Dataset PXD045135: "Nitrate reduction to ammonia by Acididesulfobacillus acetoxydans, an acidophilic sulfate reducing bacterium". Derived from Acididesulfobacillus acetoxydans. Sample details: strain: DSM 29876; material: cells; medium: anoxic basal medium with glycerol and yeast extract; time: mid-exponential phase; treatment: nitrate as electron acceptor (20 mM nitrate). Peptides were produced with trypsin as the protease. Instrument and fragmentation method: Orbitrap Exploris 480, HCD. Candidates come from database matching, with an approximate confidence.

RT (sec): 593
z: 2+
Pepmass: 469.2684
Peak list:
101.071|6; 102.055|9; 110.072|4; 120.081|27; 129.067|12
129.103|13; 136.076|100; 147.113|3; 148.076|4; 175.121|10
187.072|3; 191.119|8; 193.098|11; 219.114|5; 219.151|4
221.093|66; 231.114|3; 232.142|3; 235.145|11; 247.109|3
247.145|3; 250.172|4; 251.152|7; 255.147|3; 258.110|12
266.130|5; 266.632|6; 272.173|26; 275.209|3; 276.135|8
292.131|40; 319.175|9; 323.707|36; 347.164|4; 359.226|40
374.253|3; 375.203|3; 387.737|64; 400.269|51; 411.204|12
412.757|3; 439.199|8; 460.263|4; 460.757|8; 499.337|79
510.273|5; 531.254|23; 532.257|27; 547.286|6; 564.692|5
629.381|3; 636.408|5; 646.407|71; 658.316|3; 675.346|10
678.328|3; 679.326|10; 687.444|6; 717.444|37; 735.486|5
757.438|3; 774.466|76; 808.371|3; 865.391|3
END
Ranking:
1) YGAFVKPR 99%
Mods: none | Elemental formula: C45H68N12O10 | Theoretical neutral mass: 936.5181 Da | Precursor error: +4.4 ppm | Order not shown by the fragments: none
Peaks accounted for: y1 175.121; y2 272.173; y3 400.269; y4 499.337; y4++ 250.172; y5 646.407; y5++ 323.707; y6 717.444; y6++ 359.226; y7 774.466; y7++ 387.737; b2 221.093; b3 292.131; b4 439.199; y2-NH3 255.147; y5-NH3 629.381; y7-NH3 757.438; a2 193.098; a4 411.204; parent-H2O++ 460.263; parent-NH3++ 460.757; int(AF-CO) 191.119; int(AF) 219.114; int(FV-CO) 219.151; int(FV) 247.145; int(GAF) 276.135; int(GAFV) 375.203; immonium F 120.081; immonium Y 136.076
Further peaks fit a co-eluting peptide: AGEFPDGSR/2 at m/z 468.22, with b2 129.067; b3 258.110; y3 319.175; y5 531.254; y6 678.328